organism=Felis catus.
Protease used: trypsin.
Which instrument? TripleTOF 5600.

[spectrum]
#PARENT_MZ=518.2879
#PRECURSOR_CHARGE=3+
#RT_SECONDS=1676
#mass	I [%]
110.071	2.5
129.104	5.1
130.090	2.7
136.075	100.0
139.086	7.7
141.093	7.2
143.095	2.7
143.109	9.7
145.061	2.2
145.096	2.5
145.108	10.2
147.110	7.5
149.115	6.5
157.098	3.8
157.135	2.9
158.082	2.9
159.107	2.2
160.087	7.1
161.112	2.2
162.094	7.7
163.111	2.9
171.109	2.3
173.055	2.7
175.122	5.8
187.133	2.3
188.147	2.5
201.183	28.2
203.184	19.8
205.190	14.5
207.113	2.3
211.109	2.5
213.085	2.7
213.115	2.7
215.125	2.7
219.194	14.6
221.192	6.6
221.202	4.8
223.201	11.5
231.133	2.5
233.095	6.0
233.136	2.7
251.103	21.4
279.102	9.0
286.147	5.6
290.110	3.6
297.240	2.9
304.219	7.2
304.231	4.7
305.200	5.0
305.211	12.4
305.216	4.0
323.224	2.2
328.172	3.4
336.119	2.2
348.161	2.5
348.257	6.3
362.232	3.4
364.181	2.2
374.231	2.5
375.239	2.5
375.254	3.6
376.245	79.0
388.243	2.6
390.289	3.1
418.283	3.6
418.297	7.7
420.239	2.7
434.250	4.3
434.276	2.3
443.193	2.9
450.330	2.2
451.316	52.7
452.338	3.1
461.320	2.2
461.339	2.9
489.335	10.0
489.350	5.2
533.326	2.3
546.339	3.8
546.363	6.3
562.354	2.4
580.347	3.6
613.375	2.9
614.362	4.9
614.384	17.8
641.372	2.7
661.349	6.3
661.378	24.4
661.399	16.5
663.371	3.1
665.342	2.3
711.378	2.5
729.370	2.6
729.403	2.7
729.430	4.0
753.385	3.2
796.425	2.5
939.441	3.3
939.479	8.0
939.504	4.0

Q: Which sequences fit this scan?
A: (+304.21)-ALGDYDYK(+304.21) (99%)

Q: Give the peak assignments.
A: 136.075 = imm(Y); 145.061 = int GD-CO; 173.055 = int GD; 305.211 = whole tag; 336.119 = int GDY; 348.257 = a1; 376.245 = b1; 451.316 = y1; 461.339 = a2; 489.335 = b2; 546.363 = b3; 614.384 = y2; 661.378 = b4; 729.403 = y3; 939.479 = b6

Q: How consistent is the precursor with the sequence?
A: Computed m/z 518.2871, giving +1.6 ppm error.

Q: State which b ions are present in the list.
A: b1, b2, b3, b4 and b6.